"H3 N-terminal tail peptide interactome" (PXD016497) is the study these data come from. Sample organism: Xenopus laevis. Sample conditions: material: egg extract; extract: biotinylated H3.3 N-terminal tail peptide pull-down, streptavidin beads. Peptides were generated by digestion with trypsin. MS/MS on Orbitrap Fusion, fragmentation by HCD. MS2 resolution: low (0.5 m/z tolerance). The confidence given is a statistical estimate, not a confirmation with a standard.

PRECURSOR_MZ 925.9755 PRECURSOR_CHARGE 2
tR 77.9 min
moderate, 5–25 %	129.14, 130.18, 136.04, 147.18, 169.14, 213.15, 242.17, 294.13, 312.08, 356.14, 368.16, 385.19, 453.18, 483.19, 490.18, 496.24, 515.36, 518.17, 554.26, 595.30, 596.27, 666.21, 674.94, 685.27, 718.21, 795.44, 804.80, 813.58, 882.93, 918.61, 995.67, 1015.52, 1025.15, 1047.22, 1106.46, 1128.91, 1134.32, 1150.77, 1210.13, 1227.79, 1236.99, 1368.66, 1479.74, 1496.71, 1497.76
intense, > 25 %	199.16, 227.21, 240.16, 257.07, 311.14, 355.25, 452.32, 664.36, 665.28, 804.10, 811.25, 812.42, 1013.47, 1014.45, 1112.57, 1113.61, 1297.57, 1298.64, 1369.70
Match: IIQQAGQVW[Oxidation]FPDSAFK
P(correct): 90%
PTMs: oxidation on W9
Calculated monoisotopic mass: 1849.9363 Da
Explained intensity: 48%
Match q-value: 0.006
Precursor neutral mass: 1849.936 Da
Order not fixed by the main ion series: G6-Q7, P11-D12, S13-A14
Explained peaks: 129.14 is y1-H2O; 147.18 is y1; 199.16 is a2; 227.21 is b2; 294.13 is y2; 355.25 is b3; 452.32 is y4; 483.19 is b4; 554.26 is b5; 664.36 is y6; 665.28 is y6 iso1; 804.10 is y14-H2O^2; 811.25 is y7; 1013.47 is y8; 1014.45 is y8 iso1; 1112.57 is y9; 1113.61 is y9 iso1; 1297.57 is y11; 1368.66 is y12; 1479.74 is y13-NH3; 1496.71 is y13